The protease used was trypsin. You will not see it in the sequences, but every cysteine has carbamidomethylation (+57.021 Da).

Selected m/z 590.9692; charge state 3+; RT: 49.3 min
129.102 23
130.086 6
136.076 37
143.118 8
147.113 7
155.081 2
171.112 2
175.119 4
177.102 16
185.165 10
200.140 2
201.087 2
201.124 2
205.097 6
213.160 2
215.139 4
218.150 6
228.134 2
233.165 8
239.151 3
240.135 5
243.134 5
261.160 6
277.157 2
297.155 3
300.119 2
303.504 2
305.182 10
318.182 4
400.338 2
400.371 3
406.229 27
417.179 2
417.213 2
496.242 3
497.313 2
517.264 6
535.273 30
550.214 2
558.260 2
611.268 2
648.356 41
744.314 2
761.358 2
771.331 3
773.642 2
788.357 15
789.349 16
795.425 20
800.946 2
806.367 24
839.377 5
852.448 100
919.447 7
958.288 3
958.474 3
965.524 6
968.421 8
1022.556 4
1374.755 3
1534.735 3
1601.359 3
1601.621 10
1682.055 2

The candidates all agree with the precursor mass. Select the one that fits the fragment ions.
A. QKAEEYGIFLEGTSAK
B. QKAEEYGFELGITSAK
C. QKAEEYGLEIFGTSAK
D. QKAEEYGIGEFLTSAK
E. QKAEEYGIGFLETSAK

The answer is E, QKAEEYGIGFLETSAK. b and y ions that find a matching peak: 9 for A, 7 for B, 9 for C, 10 for D and 12 for E.

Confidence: 99%
Peak annotations: 129.102 y1-18; 130.086 y1-17; 136.076 imm Y; 143.118 internal-GI-28; 147.113 y1; 171.112 internal-GI; 177.102 internal-GF-28; 200.140 y2-18; 201.087 internal-AE; 201.124 y2-17; 205.097 internal-GF; 215.139 internal-LE-28; 218.150 y2; 228.134 internal-GIG; 233.165 internal-FL-28; 239.151 b2-18; 240.135 b2-17; 243.134 internal-LE; 261.160 internal-FL; 305.182 y3; 318.182 internal-IGF; 406.229 y4; 517.264 y5-18; 535.273 y5; 648.356 y6; 788.357 b7-18; 789.349 b7-17; 795.425 y7; 806.367 b7; 852.448 y8; 919.447 b8; 958.474 b9-18; 965.524 y9; 1022.556 y10